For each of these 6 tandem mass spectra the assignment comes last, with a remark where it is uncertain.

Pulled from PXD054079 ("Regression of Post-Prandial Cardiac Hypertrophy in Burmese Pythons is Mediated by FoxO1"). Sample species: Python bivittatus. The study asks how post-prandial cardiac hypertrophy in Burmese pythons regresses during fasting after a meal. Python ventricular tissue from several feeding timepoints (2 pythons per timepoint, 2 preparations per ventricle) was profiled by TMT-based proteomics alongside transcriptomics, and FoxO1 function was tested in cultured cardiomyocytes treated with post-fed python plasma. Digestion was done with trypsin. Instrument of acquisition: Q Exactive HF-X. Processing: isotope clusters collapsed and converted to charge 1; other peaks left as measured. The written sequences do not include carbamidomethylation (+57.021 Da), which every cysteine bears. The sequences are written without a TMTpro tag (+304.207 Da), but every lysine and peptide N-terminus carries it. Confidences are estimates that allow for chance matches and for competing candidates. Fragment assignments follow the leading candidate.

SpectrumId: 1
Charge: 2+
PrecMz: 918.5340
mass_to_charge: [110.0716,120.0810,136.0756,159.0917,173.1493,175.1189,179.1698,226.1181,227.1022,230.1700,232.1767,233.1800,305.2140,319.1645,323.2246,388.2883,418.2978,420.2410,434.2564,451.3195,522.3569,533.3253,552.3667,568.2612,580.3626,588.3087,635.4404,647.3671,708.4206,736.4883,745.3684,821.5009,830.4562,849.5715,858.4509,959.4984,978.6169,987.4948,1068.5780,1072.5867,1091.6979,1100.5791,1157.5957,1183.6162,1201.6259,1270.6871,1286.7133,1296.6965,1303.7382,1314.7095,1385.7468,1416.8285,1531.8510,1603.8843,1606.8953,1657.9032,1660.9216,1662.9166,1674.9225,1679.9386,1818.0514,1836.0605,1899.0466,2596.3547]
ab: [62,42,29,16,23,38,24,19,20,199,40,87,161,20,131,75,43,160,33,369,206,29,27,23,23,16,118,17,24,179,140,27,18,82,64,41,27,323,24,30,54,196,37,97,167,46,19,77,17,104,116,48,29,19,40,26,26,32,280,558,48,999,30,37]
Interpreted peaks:
y1 451.3195
y2 522.3569
y3 635.4404
y4 736.4883
y5 849.5715
y6 978.6169
y7 1091.6979
y9 1303.7382
y10 1416.8285
b1 420.2410
b2 533.3253
b4 745.3684
b5 858.4509
b6 987.4948
b7 1100.5791
b8 1201.6259
b9 1314.7095
b10 1385.7468
y9-NH3 1286.7133
b8-H2O 1183.6162
b9-H2O 1296.6965
a5 830.4562
a6 959.4984
a7 1072.5867
p 1836.0605
cleaved tag 305.2140
Suggested sequence: DID[-18.0106]DLEITLAK
Assignment confidence: unlikely, 30%
Could also be: DID[-18.0106]DLELTLAK, unlikely, 30%; DIDD[-18.0106]LEITLAK, unlikely, 30%

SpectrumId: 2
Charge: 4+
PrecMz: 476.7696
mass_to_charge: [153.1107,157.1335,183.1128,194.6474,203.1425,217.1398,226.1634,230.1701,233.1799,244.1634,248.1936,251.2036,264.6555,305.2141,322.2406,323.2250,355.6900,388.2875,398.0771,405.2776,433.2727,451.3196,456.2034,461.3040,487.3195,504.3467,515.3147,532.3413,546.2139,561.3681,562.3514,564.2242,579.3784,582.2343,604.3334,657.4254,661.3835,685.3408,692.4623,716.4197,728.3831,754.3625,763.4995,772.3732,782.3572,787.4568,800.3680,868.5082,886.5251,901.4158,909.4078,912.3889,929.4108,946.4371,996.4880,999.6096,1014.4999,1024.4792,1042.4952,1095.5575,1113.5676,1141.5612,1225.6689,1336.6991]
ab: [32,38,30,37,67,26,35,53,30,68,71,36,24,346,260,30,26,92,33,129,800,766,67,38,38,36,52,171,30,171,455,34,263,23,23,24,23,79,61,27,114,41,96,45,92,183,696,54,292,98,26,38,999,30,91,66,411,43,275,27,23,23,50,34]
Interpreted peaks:
y1 451.3196
y1++ 226.1634
y2 579.3784
y3 692.4623
y4 763.4995
b1 433.2727
b2 532.3413
b3 661.3835
b5 929.4108
b6 1042.4952
b7 1141.5612
y2-H2O 561.3681
y2-NH3 562.3514
y8-H2O 1225.6689
b2-NH3 515.3147
b5-NH3 912.3889
b6-H2O 1024.4792
a1 405.2776
a2 504.3467
a5 901.4158
a6 1014.4999
a7 1113.5676
internal-EDE[+23.9581] 398.0771
cleaved tag 305.2141
Suggested sequence: QVEDELVALQK with an aluminium ion in place of three protons (+23.958 Da) (unlocalised)
Assignment confidence: probable, 90%
Protein match: Tropomyosin alpha-1 chain isoform X1 (LOC103049418, A0A9F2R1H3)

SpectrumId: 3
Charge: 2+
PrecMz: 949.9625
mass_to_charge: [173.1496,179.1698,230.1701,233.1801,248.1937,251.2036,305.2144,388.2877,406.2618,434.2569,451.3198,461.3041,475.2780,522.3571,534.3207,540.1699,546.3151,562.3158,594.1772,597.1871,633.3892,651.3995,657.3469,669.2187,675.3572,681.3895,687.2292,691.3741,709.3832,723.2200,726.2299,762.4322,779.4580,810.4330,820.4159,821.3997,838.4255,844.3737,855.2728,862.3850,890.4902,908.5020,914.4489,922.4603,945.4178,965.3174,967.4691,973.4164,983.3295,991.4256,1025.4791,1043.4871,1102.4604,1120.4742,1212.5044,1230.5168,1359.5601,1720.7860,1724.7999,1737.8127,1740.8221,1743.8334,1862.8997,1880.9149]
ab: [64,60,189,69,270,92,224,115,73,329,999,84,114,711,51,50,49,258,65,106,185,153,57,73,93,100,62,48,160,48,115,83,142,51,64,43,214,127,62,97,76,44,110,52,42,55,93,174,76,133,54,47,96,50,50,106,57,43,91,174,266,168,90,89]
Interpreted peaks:
y1 451.3198
y2 522.3571
y3 651.3995
y4 779.4580
y5 908.5020
b1 434.2569
b2 562.3158
b3 709.3832
b4 838.4255
b5 991.4256
b6 1120.4742
y3-H2O 633.3892
y4-NH3 762.4322
y5-H2O 890.4902
y6-H2O 1043.4871
b3-H2O 691.3741
b4-H2O 820.4159
b4-NH3 821.3997
b5-H2O 973.4164
b6-H2O 1102.4604
b7-H2O 1230.5168
b8-H2O 1359.5601
a1 406.2618
a2 534.3207
a3 681.3895
a4 810.4330
cleaved tag 305.2144
Suggested sequence: EQFEEEQEAK plus an aluminium ion in place of three protons (+23.958 Da), site not determined
Assignment confidence: probable, 90%

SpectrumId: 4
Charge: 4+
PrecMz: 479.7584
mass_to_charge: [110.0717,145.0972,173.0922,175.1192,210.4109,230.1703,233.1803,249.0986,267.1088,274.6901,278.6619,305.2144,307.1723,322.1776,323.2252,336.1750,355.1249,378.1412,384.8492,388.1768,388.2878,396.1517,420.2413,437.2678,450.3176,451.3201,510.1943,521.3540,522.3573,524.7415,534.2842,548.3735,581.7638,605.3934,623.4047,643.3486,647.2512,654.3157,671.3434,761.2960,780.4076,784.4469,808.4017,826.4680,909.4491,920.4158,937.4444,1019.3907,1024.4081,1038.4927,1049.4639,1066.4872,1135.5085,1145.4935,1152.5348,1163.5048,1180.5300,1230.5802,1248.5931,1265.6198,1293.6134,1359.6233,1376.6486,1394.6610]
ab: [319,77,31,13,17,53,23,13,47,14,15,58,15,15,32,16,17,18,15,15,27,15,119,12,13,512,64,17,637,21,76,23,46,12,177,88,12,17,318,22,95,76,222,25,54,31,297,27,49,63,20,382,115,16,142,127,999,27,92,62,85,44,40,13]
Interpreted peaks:
y1 451.3201
y2 522.3573
y3 623.4047
b1 420.2413
b2 534.2842
b3 671.3434
b3++ 336.1750
b4 808.4017
b5 937.4444
b6 1066.4872
b7 1180.5300
b8 1293.6134
b9 1394.6610
y3-H2O 605.3934
b3-NH3 654.3157
b5-NH3 920.4158
b6-NH3 1049.4639
b6-H2O++ 524.7415
b7-NH3 1163.5048
b7-H2O++ 581.7638
b9-H2O 1376.6486
a3 643.3486
a4 780.4076
a5 909.4491
a6 1038.4927
a7 1152.5348
a8 1265.6198
internal-TA-CO 145.0972
internal-TA 173.0922
internal-HE-H2O 249.0986
internal-HE 267.1088
internal-HEE-H2O 378.1412
internal-HEE 396.1517
internal-HEEN 510.1943
immonium H 110.0717
cleaved tag 305.2144
Suggested sequence: N[+0.9840]NHHEENITAK
Assignment confidence: probable, 95%
Modified residues: deamidation on N1 | Elemental formula: C69[13C]14H132N20[15N]4O27 | Protein match: Spectrin alpha chain, non-erythrocytic 1 (SPTAN1, A0A9F2WB58) | Residues whose order the peaks leave open: none

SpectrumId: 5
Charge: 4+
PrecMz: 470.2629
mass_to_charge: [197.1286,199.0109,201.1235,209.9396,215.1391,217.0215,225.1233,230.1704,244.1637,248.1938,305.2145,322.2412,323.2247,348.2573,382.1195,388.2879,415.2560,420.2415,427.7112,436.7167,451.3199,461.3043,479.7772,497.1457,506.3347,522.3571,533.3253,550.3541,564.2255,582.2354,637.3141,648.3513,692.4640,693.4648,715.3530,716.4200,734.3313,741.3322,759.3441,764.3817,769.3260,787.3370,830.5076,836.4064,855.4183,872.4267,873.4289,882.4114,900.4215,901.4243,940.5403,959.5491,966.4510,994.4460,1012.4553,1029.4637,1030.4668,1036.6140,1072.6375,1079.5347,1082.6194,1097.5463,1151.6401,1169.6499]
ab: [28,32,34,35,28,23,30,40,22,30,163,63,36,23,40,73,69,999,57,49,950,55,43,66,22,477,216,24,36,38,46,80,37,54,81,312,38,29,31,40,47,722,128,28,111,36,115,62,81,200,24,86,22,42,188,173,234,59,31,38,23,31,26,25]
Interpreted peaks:
y1 451.3199
y2 522.3571
b1 420.2415
b2 533.3253
b3 648.3513
b4 787.3370
b5 900.4215
b6 1029.4637
b4-H2O 769.3260
b5-H2O 882.4114
a4 759.3441
a5 872.4267
internal-IT-H2O 197.1286
internal-IT 215.1391
internal-D[+23.9581]LE 382.1195
internal-DD[+23.9581]LE 497.1457
cleaved tag 305.2145
Suggested sequence: DIDDLEITLAK with an aluminium ion in place of three protons (+23.958 Da) (unlocalised)
Assignment confidence: possible, 45%
Could also be: DIDDLELTLAK, carrying an aluminium ion in place of three protons (+23.958 Da) at an undetermined site, possible, 45%
The sequence fits with Ile and with Leu.

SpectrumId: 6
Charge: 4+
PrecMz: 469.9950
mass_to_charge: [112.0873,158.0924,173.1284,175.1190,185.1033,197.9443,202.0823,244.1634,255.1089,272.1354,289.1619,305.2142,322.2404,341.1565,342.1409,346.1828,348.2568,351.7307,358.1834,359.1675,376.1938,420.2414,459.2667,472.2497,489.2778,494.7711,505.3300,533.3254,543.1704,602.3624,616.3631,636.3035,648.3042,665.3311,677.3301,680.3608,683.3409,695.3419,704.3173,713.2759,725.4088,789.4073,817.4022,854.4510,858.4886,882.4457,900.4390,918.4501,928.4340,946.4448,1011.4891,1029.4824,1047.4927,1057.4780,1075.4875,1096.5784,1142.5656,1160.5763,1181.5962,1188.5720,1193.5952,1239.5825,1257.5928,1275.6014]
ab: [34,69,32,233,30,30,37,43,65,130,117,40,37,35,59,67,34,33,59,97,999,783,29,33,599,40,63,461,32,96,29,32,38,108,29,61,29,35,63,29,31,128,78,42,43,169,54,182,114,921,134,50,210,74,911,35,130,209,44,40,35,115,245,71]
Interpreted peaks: no assignments
Suggested sequence: no reliable match